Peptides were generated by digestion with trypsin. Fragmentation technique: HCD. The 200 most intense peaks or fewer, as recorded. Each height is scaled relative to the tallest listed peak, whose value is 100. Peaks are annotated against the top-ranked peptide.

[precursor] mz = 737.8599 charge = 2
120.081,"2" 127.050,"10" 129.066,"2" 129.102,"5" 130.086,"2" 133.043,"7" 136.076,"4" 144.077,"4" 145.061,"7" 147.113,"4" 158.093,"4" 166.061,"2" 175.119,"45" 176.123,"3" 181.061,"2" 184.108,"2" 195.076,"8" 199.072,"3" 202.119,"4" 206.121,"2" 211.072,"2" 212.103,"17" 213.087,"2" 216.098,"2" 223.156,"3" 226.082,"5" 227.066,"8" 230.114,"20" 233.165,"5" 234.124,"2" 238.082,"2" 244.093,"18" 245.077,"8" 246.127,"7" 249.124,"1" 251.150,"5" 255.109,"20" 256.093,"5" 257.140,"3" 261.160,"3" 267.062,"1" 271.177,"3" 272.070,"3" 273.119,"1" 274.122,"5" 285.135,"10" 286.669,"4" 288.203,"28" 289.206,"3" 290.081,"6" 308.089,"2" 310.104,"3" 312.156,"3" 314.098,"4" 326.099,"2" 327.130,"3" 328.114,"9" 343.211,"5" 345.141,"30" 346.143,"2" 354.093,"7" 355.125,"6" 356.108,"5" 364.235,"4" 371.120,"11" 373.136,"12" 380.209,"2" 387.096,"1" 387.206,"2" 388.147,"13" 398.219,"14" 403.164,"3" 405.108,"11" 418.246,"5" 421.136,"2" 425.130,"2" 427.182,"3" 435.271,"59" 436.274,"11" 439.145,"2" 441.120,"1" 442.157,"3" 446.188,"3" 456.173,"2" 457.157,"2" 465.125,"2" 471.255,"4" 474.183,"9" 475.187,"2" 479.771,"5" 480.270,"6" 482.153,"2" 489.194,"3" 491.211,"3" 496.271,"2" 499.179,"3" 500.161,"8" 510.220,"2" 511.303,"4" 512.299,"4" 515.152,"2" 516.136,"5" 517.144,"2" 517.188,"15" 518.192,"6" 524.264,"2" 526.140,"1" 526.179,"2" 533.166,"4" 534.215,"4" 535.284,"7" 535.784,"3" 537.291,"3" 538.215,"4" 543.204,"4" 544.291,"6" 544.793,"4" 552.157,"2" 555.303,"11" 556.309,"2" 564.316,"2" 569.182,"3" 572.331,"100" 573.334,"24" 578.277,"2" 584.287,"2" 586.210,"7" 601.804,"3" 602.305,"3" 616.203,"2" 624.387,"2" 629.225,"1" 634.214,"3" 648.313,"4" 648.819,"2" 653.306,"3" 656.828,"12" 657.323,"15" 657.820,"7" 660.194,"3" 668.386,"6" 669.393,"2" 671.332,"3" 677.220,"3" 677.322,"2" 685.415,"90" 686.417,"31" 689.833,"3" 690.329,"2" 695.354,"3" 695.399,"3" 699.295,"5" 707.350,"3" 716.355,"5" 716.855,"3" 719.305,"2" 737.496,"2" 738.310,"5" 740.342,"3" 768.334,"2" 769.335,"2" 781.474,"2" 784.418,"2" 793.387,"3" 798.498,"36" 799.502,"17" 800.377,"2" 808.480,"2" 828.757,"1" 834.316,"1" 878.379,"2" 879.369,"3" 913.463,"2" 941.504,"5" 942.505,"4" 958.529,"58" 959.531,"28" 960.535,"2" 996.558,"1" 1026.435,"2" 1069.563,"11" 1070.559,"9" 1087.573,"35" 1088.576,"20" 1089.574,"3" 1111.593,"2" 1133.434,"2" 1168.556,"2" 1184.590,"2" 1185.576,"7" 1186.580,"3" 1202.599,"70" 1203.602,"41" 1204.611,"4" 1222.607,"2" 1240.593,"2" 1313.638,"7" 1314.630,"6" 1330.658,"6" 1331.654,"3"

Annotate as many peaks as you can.
175.12: y1 +R
288.20: y2 +L
435.27: y3 +F
572.33: y4 +H
685.42: y5 +L
343.21: y5^2
798.50: y6 +I
958.53: y7 +C[+57.0215]
479.77: y7^2
1087.57: y8 +E
544.29: y8^2
1202.60: y9 +D
601.80: y9^2
1330.66: y10 +Q
145.06: b1 +[+43.0058]-T
273.12: b2 +Q
388.15: b3 +D
517.19: b4 +E
677.22: b5 +C[+57.0215]
158.09: y1-NH3
271.18: y2-NH3
418.25: y3-NH3
555.30: y4-NH3
668.39: y5-NH3
781.47: y6-NH3
941.50: y7-NH3
471.26: y7-NH3^2
1069.56: y8-H2O
535.28: y8-H2O^2
1184.59: y9-H2O
1185.58: y9-NH3
1313.64: y10-NH3
656.83: y10-H2O^2
657.32: y10-NH3^2
255.11: b2-H2O
256.09: b2-NH3
371.12: b3-NH3
499.18: b4-H2O
500.16: b4-NH3
660.19: b5-NH3
489.19: a4
216.10: int. QD-CO
223.16: int. LH-CO
227.07: int. DE-H2O
233.17: int. FL-CO
244.09: int. QD
245.08: int. DE
246.13: int. C[+57.0215]I-CO
251.15: int. LH
257.14: int. HF-CO
261.16: int. FL
272.07: int. EC[+57.0215]-H2O
274.12: int. C[+57.0215]I
285.14: int. HF
290.08: int. EC[+57.0215]
355.13: int. QDE-H2O
364.24: int. ILH
373.14: int. QDE
387.10: int. DEC[+57.0215]-H2O
387.21: int. C[+57.0215]IL
398.22: int. LHF
403.16: int. EC[+57.0215]I
405.11: int. DEC[+57.0215]
511.30: int. ILHF
518.19: int. DEC[+57.0215]I
524.26: int. C[+57.0215]ILH
533.17: int. QDEC[+57.0215]
120.08: immonium F
133.04: immonium C(cam)
176.12: y1 M+1
289.21: y2 M+1
436.27: y3 M+1
480.27: y7^2 M+1
535.78: y8-H2O^2 M+1
544.79: y8^2 M+1
556.31: y4-NH3 M+1
573.33: y4 M+1
602.31: y9^2 M+1
657.82: y10-NH3^2 M+1
669.39: y5-NH3 M+1
686.42: y5 M+1
799.50: y6 M+1
942.51: y7-NH3 M+1
959.53: y7 M+1
960.54: y7 M+2
1070.56: y8-H2O M+1
1088.58: y8 M+1
1089.57: y8 M+2
1186.58: y9-NH3 M+1
1203.60: y9 M+1
1204.61: y9 M+2
1314.63: y10-NH3 M+1
1331.65: y10 M+1

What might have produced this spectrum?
{"[+43.0058]-TQDEC[+57.0215]ILHFLR": "99%"}

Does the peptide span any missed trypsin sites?
Missed cleavages: none.

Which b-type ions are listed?
b1, b2, b3, b4 and b5.

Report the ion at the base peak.
m/z 572.331: y4, the last 4 residues (HFLR), charge 1+.

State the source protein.
SWI/SNF complex subunit SMARCC1 (SMARCC1, Q92922), residues 653 to 663; it is shared, with other genes numbering 1.